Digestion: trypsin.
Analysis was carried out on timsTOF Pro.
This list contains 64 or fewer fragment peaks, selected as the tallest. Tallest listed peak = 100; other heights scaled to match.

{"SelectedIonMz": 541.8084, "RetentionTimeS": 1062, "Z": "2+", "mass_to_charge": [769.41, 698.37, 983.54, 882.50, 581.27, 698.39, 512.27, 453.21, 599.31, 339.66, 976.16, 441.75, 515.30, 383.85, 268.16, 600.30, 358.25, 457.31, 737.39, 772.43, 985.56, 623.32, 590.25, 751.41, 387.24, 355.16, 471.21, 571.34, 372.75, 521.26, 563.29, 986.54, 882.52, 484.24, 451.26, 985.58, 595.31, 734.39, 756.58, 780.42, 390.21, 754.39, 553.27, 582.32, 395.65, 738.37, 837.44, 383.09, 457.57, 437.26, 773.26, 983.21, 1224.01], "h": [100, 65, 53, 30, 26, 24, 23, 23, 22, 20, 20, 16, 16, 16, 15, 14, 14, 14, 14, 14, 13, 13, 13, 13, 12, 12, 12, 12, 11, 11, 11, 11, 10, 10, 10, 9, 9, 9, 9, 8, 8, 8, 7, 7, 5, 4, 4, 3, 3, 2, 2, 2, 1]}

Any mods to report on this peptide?
The answer is no.

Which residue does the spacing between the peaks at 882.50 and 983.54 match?
The separation is 101.04, consistent with threonine (T) at residue mass 101.05.

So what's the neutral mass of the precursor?
By the relation M = (m/z − 1.00728) × 2, M is 1081.602 Da.

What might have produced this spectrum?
{"VTLAVSDLHK": "99%"}

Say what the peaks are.
512.27: y(4), 599.31: y(5), 698.39: y(6), 769.41: y(7), 882.50: y(8), 441.75: y(8)++, 983.54: y(9), 571.34: b(6), 751.41: y(7)-H2O, 453.21: internal-SDLH

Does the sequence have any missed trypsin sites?
No site was missed.